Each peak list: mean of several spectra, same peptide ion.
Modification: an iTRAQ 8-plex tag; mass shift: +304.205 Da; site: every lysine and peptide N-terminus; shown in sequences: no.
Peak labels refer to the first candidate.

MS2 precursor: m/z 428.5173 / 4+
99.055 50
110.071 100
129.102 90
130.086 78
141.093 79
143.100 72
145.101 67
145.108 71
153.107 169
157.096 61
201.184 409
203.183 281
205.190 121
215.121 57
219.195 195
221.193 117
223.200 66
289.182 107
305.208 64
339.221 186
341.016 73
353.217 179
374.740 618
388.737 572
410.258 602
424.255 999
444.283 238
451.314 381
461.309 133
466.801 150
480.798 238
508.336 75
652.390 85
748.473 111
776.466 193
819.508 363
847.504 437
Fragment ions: 129.102 -> internal VG-CO; 157.096 -> internal VG; 289.182 -> y3-H2O^2; 305.208 -> whole tag; 353.217 -> b3^2; 388.737 -> b4^2; 424.255 -> b5^2; 451.314 -> y1; 461.309 -> b1; 480.798 -> b6^2; 652.390 -> y4; 748.473 -> a4; 776.466 -> b4; 819.508 -> a5; 847.504 -> b5
Candidate: RPFAAIVGGSK
Certainty: 99%
Modifications: only the fixed ones | Chemical formula: C64[13C]14H131N21[15N]2O19 | Calculated monoisotopic mass: 1710.0402 Da | Residues the ladder does not order: P2-F3, G8-S10

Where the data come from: The sample analysed here came from Arabidopsis thaliana. Precursors were fragmented using HCD.